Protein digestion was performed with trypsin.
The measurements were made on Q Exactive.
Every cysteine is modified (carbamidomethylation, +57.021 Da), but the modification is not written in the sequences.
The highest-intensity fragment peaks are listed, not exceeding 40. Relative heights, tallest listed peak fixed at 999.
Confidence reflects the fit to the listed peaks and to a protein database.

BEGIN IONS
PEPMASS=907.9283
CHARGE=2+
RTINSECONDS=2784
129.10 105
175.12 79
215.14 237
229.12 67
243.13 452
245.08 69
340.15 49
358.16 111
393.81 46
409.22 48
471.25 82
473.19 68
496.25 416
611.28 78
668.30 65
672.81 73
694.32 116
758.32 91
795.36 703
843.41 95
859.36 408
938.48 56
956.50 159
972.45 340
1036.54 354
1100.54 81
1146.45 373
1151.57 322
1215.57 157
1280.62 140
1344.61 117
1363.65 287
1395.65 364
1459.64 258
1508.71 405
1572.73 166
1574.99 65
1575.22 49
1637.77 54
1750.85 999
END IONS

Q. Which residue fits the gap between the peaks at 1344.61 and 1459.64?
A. Spacing 115.03 -> aspartate (D), residue mass 115.03.

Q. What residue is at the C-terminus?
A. Arginine, i.e. R.

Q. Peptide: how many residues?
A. It has 15 residues.

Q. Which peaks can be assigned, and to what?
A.
| m/z | ion |
|---|---|
| 175.12 | y1 |
| 409.22 | y3 |
| 496.25 | y4 |
| 611.28 | y5 |
| 758.32 | y6 |
| 859.36 | y7 |
| 972.45 | y8 |
| 1100.54 | y9 |
| 1215.57 | y10 |
| 1344.61 | y11 |
| 672.81 | y11(2+) |
| 1459.64 | y12 |
| 1572.73 | y13 |
| 243.13 | b2 |
| 471.25 | b4 |
| 843.41 | b7 |
| 956.50 | b8 |
| 694.32 | y6-CH4SO |
| 795.36 | y7-CH4SO |
| 1036.54 | y9-CH4SO |
| 1151.57 | y10-CH4SO |
| 1395.65 | y12-CH4SO |
| 1637.77 | y14-CH4SO |
| 938.48 | b8-H2O |
| 215.14 | a2 |
| 229.12 | internal-ID |
| 245.08 | internal-DE |
| 340.15 | internal-EID-H2O |
| 358.16 | internal-EID |
| 473.19 | internal-IDED |

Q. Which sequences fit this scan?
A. LEIDEDKITM[Oxidation]DSSFR
Assignment confidence: confident, 99%